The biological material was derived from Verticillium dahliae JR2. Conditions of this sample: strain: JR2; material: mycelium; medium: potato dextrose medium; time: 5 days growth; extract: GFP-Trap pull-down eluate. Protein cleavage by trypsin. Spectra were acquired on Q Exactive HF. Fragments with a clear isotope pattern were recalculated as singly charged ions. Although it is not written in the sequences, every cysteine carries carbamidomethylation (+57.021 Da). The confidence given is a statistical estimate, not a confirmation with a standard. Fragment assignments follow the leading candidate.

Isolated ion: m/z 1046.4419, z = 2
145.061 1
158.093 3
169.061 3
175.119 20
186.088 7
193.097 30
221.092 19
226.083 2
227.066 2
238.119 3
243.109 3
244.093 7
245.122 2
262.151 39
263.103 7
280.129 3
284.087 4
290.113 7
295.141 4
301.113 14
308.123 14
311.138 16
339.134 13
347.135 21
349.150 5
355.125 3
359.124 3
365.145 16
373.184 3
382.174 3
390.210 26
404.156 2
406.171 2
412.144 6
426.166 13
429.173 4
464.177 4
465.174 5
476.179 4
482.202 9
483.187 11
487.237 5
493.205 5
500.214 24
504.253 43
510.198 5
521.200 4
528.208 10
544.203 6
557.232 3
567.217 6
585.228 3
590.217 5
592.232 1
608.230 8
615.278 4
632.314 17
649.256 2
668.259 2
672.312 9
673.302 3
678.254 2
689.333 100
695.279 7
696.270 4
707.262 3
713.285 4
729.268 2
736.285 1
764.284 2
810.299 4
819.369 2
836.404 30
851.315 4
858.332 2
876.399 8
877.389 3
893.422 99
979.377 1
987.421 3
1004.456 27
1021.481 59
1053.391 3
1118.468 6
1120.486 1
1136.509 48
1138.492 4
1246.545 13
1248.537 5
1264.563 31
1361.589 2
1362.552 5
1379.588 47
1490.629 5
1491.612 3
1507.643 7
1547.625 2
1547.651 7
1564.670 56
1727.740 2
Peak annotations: 145.061 is int(SG) | 158.093 is y1-NH3 | 175.119 is y1 | 186.088 is int(GQ) | 193.097 is a2 | 221.092 is b2 | 243.109 is int(QN) | 244.093 is int(QD) | 245.122 is y2-NH3 | 262.151 is y2 | 280.129 is a3 | 290.113 is b3-H2O | 301.113 is int(GQD) | 308.123 is b3 | 347.135 is b4-H2O | 349.150 is int(YGQ) | 365.145 is b4 | 373.184 is y3-NH3 | 390.210 is y3 | 406.171 is int(GYGQ) | 429.173 is int(GQDQ) | 464.177 is int(YGQD) | 500.214 is a5 | 504.253 is y4 | 510.198 is b5-H2O | 528.208 is b5 | 557.232 is a6 | 567.217 is b6-H2O | 585.228 is b6 | 615.278 is y5-NH3 | 632.314 is y5 | 672.312 is y6-NH3 | 689.333 is y6 | 695.279 is b7-H2O | 696.270 is b7-NH3 | 713.285 is b7 | 810.299 is b8-H2O | 819.369 is y7-NH3 | 836.404 is y7 | 876.399 is y8-NH3 | 893.422 is y8 | 1004.456 is y9-NH3 | 1021.481 is y9 | 1053.391 is b10-H2O | 1136.509 is y10 | 1246.545 is y11-H2O | 1264.563 is y11 | 1361.589 is y12-H2O | 1362.552 is y12-NH3 | 1379.588 is y12 | 1490.629 is y13-NH3 | 1507.643 is y13 | 1547.651 is y14-NH3 | 1564.670 is y14 | 1727.740 is y15
Call: GYSGYGQDQDQGFGQNQSR
Posterior probability: 0.99
Modifications: none
Chemical formula: C86H122N28O34
Monoisotopic mass: 2090.8678 Da
Precursor mass error: +0.7 ppm
Backbone bonds with an ion: 17 of 18